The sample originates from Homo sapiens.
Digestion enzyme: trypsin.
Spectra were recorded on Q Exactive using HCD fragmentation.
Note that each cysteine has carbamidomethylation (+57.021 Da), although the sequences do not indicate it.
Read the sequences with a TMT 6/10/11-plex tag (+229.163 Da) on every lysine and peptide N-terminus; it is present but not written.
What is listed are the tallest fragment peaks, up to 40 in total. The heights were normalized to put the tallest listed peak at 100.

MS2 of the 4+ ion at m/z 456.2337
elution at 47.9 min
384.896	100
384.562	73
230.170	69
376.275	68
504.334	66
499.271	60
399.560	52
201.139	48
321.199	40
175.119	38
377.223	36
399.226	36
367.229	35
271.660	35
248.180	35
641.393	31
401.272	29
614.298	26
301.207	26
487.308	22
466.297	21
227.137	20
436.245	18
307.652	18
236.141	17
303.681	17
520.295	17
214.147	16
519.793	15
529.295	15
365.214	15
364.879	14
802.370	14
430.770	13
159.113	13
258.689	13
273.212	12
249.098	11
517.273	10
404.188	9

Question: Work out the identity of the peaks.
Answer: 230.170 = intact tag, 273.212 = a1, 301.207 = b1, 321.199 = y3++, 376.275 = y1, 436.245 = y5++, 487.308 = y2-NH3, 499.271 = b3-CH4SO, 504.334 = y2, 520.295 = y7-H2O++, 529.295 = y7++, 614.298 = b4-CH4SO, 641.393 = y3

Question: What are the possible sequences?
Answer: AM(+15.99)DDSSVTEHQK 0.99

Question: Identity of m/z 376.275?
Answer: The peak at m/z 376.275 comes from y1, that is, the last residue (K), charge 1+.

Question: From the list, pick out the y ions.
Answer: y1, y2, y3, y5 and y7.

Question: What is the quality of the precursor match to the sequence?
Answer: Calc. m/z 456.2318, error +4.2 ppm.

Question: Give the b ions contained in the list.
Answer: b1.